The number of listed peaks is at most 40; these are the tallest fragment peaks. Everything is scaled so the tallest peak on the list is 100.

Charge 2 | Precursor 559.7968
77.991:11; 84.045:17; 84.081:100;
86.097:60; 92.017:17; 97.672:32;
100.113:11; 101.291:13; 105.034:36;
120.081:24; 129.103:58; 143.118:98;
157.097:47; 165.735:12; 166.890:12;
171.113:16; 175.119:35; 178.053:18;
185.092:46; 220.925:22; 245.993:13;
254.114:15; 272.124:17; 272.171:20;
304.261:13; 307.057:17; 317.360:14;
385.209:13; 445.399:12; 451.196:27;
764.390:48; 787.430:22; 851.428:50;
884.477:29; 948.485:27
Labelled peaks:
143.12 a2
86.10 L/I immonium
851.43 y7
764.39 y6
175.12 y1
884.48 y8-CH4SO
948.49 y8
451.20 y3
787.43 y7-CH4SO
84.05 E-H2O immonium
272.12 PSS internal
171.11 b2
254.11 PSS-H2O internal
385.21 IPSS internal
Assignment: GIPSSIIM(ox)ER
Conf.: 99%
Other candidates: nothing close
Molecular formula: C47H83N13O16S
Theoretical neutral mass: 1117.5801 Da
Precursor error: -1.0 ppm
Intensity explained: 46%
Bonds covered: 5 of 9
Stretches of unproven order: G1-I2, S5-I7, M8-E9

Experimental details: Species in the dataset: Leishmania tarentolae and Trypanosoma cruzi cruzi. Proteins were digested with trypsin. Analysis was carried out on Q Exactive.